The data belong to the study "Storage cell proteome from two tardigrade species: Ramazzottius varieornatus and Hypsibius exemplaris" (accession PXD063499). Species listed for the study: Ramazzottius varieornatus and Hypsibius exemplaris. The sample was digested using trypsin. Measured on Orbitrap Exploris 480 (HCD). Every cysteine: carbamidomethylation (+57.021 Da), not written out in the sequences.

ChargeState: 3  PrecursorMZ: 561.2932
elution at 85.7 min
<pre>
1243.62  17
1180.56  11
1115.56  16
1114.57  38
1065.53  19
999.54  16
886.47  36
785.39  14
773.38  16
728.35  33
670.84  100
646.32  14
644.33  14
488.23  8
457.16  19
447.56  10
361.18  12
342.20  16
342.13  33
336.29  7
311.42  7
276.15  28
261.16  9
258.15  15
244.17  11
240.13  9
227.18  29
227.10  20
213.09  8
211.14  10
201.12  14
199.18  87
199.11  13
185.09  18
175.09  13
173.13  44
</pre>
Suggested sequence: LLDPEDILERPDEK
Confidence: 99%
Next best: none found
PTMs: none; Formula: C73H120N18O27; Precursor mass error: +0.4 ppm; Intensity explained: 72%; Bond coverage: 10 of 13; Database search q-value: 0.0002; Order not fixed by the main ion series: P11-D12, E13-K14
Peak labels: 276.15 y2 | 488.23 y4 | 644.33 y5 | 773.38 y6 | 886.47 y7 | 999.54 y8 | 1114.57 y9 | 1243.62 y10 | 670.84 y11++ | 728.35 y12++ | 227.18 b2 | 342.20 b3 | 258.15 y2-H2O | 199.18 a2 | 185.09 internal DP-CO | 199.11 internal PE-CO | 213.09 internal DP | 227.10 internal PE | 342.13 internal DPE | 457.16 internal DPED